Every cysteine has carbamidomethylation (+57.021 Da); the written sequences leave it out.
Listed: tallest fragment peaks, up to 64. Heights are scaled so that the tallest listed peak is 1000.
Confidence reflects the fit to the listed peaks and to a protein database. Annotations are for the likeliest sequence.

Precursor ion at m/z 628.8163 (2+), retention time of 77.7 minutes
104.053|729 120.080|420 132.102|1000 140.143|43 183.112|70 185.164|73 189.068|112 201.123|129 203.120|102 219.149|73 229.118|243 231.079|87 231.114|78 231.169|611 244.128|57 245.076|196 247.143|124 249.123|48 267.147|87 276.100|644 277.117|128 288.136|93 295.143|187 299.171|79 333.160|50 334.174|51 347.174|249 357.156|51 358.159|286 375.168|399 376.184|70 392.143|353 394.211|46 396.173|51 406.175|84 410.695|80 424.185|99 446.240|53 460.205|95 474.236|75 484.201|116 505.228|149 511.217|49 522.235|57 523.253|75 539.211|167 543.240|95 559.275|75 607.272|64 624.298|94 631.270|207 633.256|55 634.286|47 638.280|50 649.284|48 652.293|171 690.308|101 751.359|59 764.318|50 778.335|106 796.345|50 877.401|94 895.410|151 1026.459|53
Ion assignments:
132.102  y(1) +I
231.169  y(2) +V
229.118  b(2) +LD
358.159  b(3) +E
505.228  b(4) +F
652.293  b(5) +F
751.359  b(6) +V
895.410  b(8) +SG
1026.459  b(9) +M
634.286  b(5)-H2O
877.401  b(8)-H2O
201.123  a(2)
624.298  a(5)
189.068  internal GM
203.120  internal MV-CO
219.149  internal FV-CO
231.114  internal MV
244.128  internal VSG
245.076  internal DE
247.143  internal FV
249.123  internal EF-CO
267.147  internal FF-CO
276.100  internal SGM
277.117  internal EF
288.136  internal GMV
295.143  internal FF
334.174  internal FVS
375.168  internal VSGM
392.143  internal DEF
394.211  internal FFV
406.175  internal EFF-H2O
424.185  internal EFF
523.253  internal EFFV
539.211  internal DEFF
104.053  imm(M)
120.080  imm(F)
Sequences that fit:
* LDEFFVSGMVI (prob. 99%)
PTMs: none; Elemental formula: C59H89N11O17S; Calculated mass: 1255.6159 Da; Bonds covered: 8 of 10; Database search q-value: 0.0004; Neutral mass: 1255.618 Da; Residues the ladder does not order: L1-D2, S7-G8

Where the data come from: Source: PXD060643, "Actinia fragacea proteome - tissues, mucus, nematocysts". Sample: Actinia fragacea. The sample: material: nematocysts; extract: SDT buffer protein extract, trypsin digest. For digestion, trypsin was used. MS instrument: Q Exactive HF.